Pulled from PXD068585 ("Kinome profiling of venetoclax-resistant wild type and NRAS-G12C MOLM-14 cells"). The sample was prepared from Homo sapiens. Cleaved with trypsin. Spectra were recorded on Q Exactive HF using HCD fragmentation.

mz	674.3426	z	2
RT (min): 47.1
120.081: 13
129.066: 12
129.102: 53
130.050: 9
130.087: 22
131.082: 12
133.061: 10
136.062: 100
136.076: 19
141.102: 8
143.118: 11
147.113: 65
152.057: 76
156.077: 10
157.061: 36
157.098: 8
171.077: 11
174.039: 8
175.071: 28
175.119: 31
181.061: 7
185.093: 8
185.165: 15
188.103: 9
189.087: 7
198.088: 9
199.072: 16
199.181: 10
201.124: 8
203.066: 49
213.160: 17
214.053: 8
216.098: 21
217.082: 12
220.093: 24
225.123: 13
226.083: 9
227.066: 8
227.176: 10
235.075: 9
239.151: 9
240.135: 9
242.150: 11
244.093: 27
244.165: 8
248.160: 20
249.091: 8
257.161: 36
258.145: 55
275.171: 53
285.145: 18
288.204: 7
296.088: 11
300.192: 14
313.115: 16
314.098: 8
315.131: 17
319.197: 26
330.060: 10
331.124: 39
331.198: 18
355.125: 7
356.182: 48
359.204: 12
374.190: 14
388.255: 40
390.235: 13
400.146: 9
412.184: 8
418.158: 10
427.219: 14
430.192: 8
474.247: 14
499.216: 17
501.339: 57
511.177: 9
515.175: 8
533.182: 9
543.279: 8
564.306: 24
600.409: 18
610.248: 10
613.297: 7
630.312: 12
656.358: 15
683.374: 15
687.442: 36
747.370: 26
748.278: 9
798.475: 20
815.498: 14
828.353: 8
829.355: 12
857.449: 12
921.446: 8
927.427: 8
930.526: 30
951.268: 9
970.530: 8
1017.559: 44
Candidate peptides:
* SDQSDQSVLIQK (confidence 99%)
Elemental formula: C55H94N16O23
Calculated monoisotopic mass: 1346.6678 Da
Precursor mass error: +2.1 ppm
Matched intensity: 41%
Bonds covered: 10 of 11
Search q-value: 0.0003
Termini: one end was not made by the enzyme
Peak identities:
- y1-18, 129.102
- y1-17, 130.087
- y1, 147.113
- a2, 175.071
- b2, 203.066
- y2-18, 257.161
- y2-17, 258.145
- y2, 275.171
- int SVL, 300.192
- b3-18, 313.115
- b3-17, 314.098
- b3, 331.124
- y3, 388.255
- b4-18, 400.146
- b4, 418.158
- int DQSV, 430.192
- y4, 501.339
- b5-18, 515.175
- b5, 533.182
- y10-18^2, 564.306
- y5, 600.409
- y6, 687.442
- b7, 748.278
- y7-17, 798.475
- y7, 815.498
- y8, 930.526
- y9, 1017.559